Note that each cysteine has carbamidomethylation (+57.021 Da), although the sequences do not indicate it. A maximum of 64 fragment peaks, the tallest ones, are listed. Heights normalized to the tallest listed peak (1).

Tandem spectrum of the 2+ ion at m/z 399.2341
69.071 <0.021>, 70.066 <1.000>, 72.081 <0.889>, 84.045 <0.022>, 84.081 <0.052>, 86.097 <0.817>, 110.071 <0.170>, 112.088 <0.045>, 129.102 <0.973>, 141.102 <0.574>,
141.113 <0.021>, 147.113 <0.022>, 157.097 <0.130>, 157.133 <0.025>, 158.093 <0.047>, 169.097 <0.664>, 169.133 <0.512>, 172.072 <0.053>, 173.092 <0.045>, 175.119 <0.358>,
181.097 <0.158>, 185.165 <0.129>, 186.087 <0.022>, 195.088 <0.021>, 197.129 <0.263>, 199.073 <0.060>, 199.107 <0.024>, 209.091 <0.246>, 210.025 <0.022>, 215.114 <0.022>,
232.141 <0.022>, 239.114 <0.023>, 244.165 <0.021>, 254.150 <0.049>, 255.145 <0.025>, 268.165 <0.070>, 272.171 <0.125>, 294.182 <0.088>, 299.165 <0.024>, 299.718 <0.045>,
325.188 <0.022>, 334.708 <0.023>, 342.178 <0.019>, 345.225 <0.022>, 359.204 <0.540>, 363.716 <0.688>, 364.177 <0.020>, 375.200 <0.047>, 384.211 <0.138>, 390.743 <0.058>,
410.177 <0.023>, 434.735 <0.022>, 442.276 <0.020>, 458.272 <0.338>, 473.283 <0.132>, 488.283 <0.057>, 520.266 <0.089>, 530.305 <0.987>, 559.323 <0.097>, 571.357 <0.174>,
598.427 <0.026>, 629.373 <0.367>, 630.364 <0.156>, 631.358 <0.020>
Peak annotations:
175.12: y1 +R
232.14: y2 +G
345.23: y3 +L
473.28: y5 +GA
530.31: y6 +G
629.37: y7 +V
363.72: y8(2+) +P
169.10: b2 +AP
268.17: b3 +V
325.19: b4 +G
158.09: y1-17
215.11: y2-17
141.10: a2
129.10: internal VG-28
157.10: internal VG
169.13: internal PV-28
186.09: internal GGA
197.13: internal PV
254.15: internal PVG
70.07: imm. P
72.08: imm. V
86.10: imm. L/I
112.09: imm. R-17
Match: APVGGALGR
Match probability: 99%
Mods: none | Chemical formula: C34H60N12O10 | Precursor error: -2.4 ppm | Backbone bonds with an ion: 7 of 8 | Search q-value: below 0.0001 | Species: Pseudomonas aeruginosa | Observed mass: 796.454 Da | Stretches of unproven order: G5-A6

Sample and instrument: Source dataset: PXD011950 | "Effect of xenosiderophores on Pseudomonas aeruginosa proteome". The analysed material came from Pseudomonas aeruginosa PAO1. The sample: strain: PAO1; material: cell lysate; medium: iron-starvation medium. Enzyme used for proteolysis: trypsin. Acquisition was done on Q Exactive.